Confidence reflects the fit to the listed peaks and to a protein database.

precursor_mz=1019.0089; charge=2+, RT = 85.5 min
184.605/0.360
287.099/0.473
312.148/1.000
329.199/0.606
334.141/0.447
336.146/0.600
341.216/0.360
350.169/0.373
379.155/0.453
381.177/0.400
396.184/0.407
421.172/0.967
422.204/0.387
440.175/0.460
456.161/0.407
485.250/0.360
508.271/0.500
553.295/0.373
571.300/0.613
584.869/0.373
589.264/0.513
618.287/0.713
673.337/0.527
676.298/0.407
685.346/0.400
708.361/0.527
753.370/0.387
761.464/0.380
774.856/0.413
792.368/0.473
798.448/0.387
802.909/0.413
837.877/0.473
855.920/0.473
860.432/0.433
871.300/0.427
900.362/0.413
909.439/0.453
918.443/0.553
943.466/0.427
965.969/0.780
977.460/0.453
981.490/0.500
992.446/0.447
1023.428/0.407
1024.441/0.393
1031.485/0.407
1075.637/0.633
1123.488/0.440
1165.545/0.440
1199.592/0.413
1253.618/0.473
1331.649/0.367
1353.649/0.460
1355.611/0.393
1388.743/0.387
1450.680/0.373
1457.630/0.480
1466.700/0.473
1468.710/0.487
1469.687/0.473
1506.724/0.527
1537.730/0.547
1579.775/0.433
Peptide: DLTQLLNNMRSQYEQLA
Conf.: 25%
Runners-up: none in contention
Explained peaks:
553.295,b5-H2O
571.300,b5
798.448,b7
909.439,b15-NH3(2+)
965.969,b16-NH3(2+)
977.460,y8-NH3
1353.649,y11
1466.700,y12
1579.775,y13

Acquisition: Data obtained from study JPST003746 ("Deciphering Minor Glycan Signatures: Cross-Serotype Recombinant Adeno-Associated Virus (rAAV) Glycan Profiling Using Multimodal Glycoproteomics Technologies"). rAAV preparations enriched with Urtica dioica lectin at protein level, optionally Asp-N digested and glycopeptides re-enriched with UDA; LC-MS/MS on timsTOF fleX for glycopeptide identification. Sample details: organism: adeno-associated virus (recombinant vector); material: purified recombinant AAV vector preparation. Peptides were generated by digestion with Asp-N. Acquired on timsTOF fleX MALDI-2.